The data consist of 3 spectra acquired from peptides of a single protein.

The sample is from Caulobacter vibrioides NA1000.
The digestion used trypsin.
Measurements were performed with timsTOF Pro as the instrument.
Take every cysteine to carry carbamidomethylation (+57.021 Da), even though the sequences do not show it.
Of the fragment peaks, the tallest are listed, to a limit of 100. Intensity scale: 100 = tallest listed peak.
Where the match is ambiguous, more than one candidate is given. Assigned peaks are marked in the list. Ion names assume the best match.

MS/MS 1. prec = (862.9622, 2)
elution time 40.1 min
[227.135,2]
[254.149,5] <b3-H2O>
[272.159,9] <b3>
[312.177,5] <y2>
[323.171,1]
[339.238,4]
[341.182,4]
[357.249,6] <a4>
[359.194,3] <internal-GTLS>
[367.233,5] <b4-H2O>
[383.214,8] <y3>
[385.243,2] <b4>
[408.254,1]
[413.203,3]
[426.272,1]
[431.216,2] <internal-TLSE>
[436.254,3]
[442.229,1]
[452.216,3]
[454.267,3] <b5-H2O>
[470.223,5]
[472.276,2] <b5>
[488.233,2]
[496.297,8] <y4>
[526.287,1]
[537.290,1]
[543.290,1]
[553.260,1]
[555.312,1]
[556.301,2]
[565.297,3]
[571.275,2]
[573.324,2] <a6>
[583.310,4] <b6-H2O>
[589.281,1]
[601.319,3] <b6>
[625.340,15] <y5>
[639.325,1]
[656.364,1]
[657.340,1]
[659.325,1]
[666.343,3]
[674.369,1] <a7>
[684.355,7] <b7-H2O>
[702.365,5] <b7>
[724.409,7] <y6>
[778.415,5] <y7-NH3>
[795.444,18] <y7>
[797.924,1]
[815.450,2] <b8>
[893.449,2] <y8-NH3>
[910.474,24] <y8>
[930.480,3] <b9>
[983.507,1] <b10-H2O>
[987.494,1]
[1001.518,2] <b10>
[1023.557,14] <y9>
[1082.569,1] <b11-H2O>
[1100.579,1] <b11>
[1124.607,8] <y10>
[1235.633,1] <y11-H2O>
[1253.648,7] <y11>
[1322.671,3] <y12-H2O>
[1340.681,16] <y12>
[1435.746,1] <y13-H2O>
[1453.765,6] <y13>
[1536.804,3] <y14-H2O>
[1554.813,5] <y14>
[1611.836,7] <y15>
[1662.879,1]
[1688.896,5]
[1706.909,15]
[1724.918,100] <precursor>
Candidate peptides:
1. IGTLSETIDAVELAHR | high

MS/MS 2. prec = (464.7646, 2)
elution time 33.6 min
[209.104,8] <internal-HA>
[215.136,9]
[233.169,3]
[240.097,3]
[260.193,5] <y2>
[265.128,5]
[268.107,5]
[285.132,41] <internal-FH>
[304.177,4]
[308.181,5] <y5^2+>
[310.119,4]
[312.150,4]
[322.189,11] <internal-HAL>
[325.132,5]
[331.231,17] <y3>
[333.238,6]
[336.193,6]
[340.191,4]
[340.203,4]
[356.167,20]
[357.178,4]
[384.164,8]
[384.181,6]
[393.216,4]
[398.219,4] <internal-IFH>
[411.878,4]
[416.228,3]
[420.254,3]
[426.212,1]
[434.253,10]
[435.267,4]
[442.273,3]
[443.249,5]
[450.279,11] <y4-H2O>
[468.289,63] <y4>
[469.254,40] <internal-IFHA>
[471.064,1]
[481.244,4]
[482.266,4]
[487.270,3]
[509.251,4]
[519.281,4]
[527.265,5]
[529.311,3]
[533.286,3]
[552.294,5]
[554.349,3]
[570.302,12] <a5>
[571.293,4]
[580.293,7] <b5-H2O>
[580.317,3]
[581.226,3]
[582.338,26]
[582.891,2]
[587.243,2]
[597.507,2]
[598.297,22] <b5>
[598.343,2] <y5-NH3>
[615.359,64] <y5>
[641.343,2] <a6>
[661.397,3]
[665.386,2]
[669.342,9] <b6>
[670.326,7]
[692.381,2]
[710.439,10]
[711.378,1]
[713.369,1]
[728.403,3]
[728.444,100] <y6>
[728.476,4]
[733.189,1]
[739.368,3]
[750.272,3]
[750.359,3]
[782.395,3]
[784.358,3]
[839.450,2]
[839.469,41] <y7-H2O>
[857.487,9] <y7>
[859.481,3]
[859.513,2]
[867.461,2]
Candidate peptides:
1. AEIFHALK | high

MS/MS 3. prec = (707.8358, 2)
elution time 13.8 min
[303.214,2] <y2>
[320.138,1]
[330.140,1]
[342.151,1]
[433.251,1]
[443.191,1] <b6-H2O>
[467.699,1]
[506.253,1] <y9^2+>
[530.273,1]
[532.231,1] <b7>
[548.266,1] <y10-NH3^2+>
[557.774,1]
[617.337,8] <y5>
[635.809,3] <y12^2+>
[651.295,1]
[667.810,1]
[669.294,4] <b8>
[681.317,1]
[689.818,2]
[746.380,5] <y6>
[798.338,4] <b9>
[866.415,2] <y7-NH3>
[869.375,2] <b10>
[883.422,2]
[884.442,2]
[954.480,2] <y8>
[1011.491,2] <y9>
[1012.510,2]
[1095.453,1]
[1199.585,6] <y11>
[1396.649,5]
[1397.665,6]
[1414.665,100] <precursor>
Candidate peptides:
1. SGASTGAHEANEKR | high

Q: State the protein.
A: Enolase (eno, B8GW68).

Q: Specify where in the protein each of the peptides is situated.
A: SGASTGAHEANEKR (39-52), AEIFHALK (183-190), IGTLSETIDAVELAHR (341-356).

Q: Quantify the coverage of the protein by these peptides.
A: Coverage 9% (38/426 residues).